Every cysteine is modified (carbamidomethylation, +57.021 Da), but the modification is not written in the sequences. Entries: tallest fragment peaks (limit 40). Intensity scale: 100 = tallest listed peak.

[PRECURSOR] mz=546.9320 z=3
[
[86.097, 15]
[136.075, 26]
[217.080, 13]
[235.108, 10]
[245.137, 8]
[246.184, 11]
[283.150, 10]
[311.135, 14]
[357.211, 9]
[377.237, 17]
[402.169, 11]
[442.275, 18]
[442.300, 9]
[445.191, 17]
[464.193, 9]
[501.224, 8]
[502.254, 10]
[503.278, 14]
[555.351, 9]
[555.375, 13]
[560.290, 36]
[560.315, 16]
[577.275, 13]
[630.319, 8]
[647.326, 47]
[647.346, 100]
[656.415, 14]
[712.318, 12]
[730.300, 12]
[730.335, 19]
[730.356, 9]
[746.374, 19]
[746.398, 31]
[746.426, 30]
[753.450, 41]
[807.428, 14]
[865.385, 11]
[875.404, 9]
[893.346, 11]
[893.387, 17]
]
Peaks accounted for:
mz,ion
246.18,y(2)
503.28,y(4)
560.29,y(5)
647.33,y(6)
746.40,y(7)
217.08,b(2)
445.19,b(4)
730.34,b(7)
893.39,b(8)
357.21,y(3)-H2O
630.32,y(6)-NH3
712.32,b(7)-H2O
865.39,a(8)
86.10,Imm-L/I
136.08,Imm-Y
What it could be: {"TDLDLDGYVSGQEVK": "99%"}
Modified residues: none
Calculated mass: 1637.7784 Da
Precursor mass error: -2.6 ppm
Explained intensity: 40%
Backbone bonds with an ion: 8 of 14
Source protein: Epidermal growth factor receptor substrate 15-like 1 (EPS15L1, Q9UBC2)
Protein positions: 286-300
Taxon: Homo sapiens

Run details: The specimen is from Homo sapiens. Deep one-shot shotgun proteome profiling of an adult human dermal fibroblast cell line using a two-meter monolithic silica C18 capillary column without prefractionation. Triplicate measurements were merged to build a customised protein database for a project on iPS cells. Proteins were subjected to digestion with trypsin. What were the spectra measured on? TripleTOF 5600.